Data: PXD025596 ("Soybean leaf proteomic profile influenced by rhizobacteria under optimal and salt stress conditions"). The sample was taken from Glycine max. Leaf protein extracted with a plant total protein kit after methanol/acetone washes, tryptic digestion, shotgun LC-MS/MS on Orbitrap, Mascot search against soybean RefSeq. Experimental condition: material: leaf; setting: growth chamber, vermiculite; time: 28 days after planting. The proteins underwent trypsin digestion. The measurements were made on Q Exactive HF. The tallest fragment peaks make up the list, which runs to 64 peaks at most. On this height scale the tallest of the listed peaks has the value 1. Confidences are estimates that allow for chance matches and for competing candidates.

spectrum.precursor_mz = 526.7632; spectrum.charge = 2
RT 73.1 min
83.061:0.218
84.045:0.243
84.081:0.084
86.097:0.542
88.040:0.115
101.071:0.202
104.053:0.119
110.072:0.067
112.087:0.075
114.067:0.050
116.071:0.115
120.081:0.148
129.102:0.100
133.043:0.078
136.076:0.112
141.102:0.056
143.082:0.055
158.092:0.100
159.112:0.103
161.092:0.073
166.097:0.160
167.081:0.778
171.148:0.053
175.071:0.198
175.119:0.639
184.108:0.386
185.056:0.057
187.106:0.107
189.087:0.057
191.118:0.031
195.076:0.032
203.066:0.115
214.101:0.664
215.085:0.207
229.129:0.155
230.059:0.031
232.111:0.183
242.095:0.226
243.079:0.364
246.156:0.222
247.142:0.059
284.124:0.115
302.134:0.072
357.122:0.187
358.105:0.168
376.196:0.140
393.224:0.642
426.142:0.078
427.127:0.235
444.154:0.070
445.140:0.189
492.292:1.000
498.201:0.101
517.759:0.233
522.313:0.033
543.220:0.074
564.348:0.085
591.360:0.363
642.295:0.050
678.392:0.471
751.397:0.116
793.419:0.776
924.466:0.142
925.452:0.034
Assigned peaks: 175.119 y1 | 246.156 y2 | 393.224 y3 | 492.292 y4 | 591.360 y5 | 678.392 y6 | 793.419 y7 | 924.466 y8 | 158.092 y1-NH3 | 229.129 y2-NH3 | 376.196 y3-NH3 | 242.095 b2-H2O | 243.079 b2-NH3 | 357.122 b3-H2O | 358.105 b3-NH3 | 444.154 b4-H2O | 445.140 b4-NH3 | 543.220 b5-H2O | 642.295 b6-H2O | 101.071 a1 | 232.111 a2 | 517.759 parent-H2O(2+) | 159.112 int. SV-CO | 175.071 int. DS-CO | 185.056 int. DS-H2O | 187.106 int. SV | 203.066 int. DS | 247.142 int. VF | 284.124 int. DSV-H2O | 302.134 int. DSV | 84.045 imm Q-NH3 | 88.040 imm D | 104.053 imm M | 112.087 imm R-NH3 | 120.081 imm F
Best hit: QMDSVVFAR - 0.99
Modifications: none
Formula: C45H73N13O14S
Precursor mass error: -0.2 ppm
Bonds covered: 8 of 8
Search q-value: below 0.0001
Neutral mass: 1051.512 Da